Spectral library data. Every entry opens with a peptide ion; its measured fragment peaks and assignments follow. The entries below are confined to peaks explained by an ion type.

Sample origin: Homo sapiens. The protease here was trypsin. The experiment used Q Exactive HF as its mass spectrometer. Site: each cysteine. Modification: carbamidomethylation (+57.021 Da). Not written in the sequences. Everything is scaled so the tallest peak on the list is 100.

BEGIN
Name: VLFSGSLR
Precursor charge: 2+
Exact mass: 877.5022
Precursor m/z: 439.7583
72.081   62% imm. V;
86.097   88% imm. L/I;
112.087   2% imm. R-NH3;
120.081   47% imm. F;
158.092   3% y1-NH3+;
175.118   19% y1+;
185.165   100% a2+;
207.112   6% internal-FS-CO;
213.160   42% b2+;
233.164   9% internal-LF-CO;
235.107   5% internal-FS;
261.157   3% internal-LF;
375.234   22% y3+;
431.247   2% precursor-NH3++;
432.255   16% y4+;
519.287   35% y5+;
648.339   2% y6-H2O+;
666.355   68% y6+;
779.437   7% y7+
END
Match probability: 95%

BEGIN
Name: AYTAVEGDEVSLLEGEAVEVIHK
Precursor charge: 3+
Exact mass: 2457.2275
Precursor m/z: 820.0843
207.113   99% a2+;
235.107   64% b2+;
266.160   16% y2-H2O+;
272.162   19% internal-TAV;
284.171   41% y2+;
302.099   20% internal-EGD;
318.145   73% b3-H2O+;
336.154   45% b3+;
389.180   58% b4-H2O+;
397.255   24% y3+;
407.191   26% b4+;
496.323   23% y4+;
625.369   29% y5+;
724.433   23% y6+;
795.474   24% y7+;
814.406   58% precursor-NH3+++;
924.503   17% y8+;
981.536   96% y9+;
1092.567   18% y10-H2O+;
1110.576   100% y10+;
1223.662   67% y11+;
1336.738   21% y12+;
1423.783   62% y13+;
1522.838   16% y14+
END
Match probability: 99%